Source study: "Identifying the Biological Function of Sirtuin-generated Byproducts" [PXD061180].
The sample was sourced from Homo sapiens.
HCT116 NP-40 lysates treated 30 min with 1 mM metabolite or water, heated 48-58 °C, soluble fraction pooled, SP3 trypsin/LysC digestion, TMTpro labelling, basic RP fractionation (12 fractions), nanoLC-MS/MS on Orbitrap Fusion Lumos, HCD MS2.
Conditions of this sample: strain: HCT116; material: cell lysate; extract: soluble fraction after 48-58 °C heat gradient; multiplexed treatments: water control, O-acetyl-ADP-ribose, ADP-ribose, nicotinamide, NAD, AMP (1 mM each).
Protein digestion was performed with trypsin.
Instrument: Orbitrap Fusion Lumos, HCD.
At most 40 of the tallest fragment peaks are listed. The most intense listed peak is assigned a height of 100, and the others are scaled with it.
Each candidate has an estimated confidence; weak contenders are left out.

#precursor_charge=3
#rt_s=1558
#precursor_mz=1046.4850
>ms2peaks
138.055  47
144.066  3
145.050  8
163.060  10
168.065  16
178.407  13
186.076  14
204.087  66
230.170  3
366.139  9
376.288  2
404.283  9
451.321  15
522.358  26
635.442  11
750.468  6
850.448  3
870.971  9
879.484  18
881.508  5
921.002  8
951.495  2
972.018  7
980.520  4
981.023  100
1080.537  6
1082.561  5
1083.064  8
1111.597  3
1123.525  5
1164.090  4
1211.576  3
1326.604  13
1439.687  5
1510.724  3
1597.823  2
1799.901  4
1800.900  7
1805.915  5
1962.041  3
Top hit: [+304.2071]-VN[+1378.4757]ETEMDIAK[+304.2071] isolated at M+1
Conf.: strong, 90%
Mods: a TMTpro tag on the N-terminus, an N-glycan of composition HexNAc2Hex6 on N2 and a TMTpro tag on K10
Monoisotopic mass: 3135.4283 Da
Bonds covered: 7 of 9
From protein: Protein CREG1 (CREG1, O75629)
Protein positions: 159-168
Organism: Homo sapiens
Observed mass: 3136.433 Da (M+1 peak)
Peak identities: 138.055 is oxonium HexNAc fragment | 144.066 is oxonium HexNAc fragment | 168.065 is oxonium HexNAc-2H2O | 186.076 is oxonium HexNAc-H2O | 204.087 is oxonium HexNAc | 366.139 is oxonium HexHexNAc | 376.288 is a1 | 404.283 is b1 | 451.321 is y1 | 522.358 is y2 | 635.442 is y3 | 750.468 is y4 | 879.484 is Y0²⁺ | 881.508 is y5 | 981.023 is Y1²⁺ | 1082.561 is Y2²⁺ | 1083.064 is Y2²⁺ iso1 | 1111.597 is y7 | 1123.525 is b7